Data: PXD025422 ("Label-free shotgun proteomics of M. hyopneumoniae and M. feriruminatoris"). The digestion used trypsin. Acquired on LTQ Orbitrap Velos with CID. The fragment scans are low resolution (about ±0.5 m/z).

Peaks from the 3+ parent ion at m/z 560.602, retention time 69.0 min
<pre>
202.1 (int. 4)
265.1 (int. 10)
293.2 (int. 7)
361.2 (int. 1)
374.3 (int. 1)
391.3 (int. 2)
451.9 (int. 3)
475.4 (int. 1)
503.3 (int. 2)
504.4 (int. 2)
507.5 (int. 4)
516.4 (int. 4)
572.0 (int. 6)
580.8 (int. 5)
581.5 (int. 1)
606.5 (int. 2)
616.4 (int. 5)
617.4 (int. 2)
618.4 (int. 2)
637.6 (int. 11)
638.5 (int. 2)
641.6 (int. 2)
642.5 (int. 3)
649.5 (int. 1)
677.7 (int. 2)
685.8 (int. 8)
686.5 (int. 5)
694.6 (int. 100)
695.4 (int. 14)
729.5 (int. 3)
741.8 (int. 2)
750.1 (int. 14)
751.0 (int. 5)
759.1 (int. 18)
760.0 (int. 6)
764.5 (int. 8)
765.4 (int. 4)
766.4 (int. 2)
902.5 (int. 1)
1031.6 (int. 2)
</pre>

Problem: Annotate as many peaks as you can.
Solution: {"694.6": "y11^2", "759.1": "y12^2", "750.1": "y12-H2O^2", "637.6": "y10^2", "265.1": "a2", "293.2": "b2", "572.0": "y9-H2O^2", "580.8": "y9^2", "507.5": "y8-H2O^2", "516.4": "y8^2", "451.9": "y7^2", "1031.6": "y8", "902.5": "y7"}

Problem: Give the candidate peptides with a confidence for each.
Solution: YENLEEHFQEITK - 99%

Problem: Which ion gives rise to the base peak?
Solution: Assignment for m/z 694.6: y11^2, i.e. the last 11 residues (NLEEHFQEITK), charge 2+.

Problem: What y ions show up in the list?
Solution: y7, y8, y9, y10, y11 and y12.

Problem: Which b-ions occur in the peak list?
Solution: b2.